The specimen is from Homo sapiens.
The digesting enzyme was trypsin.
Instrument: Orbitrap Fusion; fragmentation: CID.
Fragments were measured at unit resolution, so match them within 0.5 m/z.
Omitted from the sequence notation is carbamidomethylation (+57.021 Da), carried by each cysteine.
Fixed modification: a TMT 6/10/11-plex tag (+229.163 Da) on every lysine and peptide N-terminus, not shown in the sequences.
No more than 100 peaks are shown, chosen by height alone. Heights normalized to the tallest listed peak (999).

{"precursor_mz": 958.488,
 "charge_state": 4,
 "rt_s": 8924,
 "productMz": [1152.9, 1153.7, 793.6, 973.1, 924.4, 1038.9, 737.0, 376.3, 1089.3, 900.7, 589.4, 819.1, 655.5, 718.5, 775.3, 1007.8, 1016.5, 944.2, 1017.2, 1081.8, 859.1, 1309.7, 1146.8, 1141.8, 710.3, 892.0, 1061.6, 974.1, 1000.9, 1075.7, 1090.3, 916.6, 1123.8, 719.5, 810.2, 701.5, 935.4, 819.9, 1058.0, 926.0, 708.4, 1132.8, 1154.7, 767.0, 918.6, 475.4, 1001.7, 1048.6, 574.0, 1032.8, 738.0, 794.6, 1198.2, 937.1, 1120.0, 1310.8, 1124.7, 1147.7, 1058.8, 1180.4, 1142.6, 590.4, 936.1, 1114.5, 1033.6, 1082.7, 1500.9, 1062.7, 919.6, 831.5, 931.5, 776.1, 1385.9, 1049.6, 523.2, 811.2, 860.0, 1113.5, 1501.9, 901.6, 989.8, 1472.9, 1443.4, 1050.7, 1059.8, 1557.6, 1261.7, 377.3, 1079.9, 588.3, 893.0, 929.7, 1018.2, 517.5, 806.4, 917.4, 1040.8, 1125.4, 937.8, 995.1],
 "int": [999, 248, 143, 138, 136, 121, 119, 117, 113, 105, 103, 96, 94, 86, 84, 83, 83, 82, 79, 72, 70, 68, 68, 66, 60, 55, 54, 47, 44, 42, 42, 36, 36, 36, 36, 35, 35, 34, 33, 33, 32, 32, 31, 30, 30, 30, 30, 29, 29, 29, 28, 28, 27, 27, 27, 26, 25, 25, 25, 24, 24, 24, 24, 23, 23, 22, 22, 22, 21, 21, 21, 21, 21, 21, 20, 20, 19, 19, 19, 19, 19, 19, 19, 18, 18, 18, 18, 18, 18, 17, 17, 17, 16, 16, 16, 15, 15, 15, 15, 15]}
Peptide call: AEDYPIDLYYLMDLSYSMKDDLENVK [0.99]
Elemental formula: C165[13C]12H271N32[15N]3O54S2 | Explained intensity: 56% | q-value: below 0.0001 | From protein: Integrin beta-1 (ITGB1, P05556) | Protein positions: 138-163 | Protein's organism: Homo sapiens | Measured neutral mass: 3829.923 Da | Stretches of unproven order: A1-Y4, P5-I6, D7-Y9, M12-D13, M18-K19
Annotation:
- 376.3: y(1)
- 475.4: y(2)
- 589.4: y(3)
- 718.5: y(4)
- 831.5: y(5)
- 1061.6: y(7)
- 775.3: y(9)^2
- 819.1: y(10)^2
- 900.7: y(11)^2
- 944.2: y(12)^2
- 1123.8: y(15)^2
- 1180.4: y(16)^2
- 708.4: b(4)
- 918.6: b(6)
- 1309.7: b(9)
- 655.5: b(9)^2
- 737.0: b(10)^2
- 793.6: b(11)^2
- 916.6: b(13)^2
- 973.1: b(14)^2
- 1385.9: b(19)^2
- 1500.9: b(21)^2
- 1152.9: b(25)^3
- 701.5: y(4)-NH3
- 1007.8: b(15)-H2O^2
- 1089.3: b(16)-H2O^2
- 1016.5: b(15)^2 or b(7)-NH3
- 377.3: y(1) M+1
- 590.4: y(3) M+1
- 719.5: y(4) M+1
- 919.6: b(6) M+1
- 1062.7: y(7) M+1
- 1310.8: b(9) M+1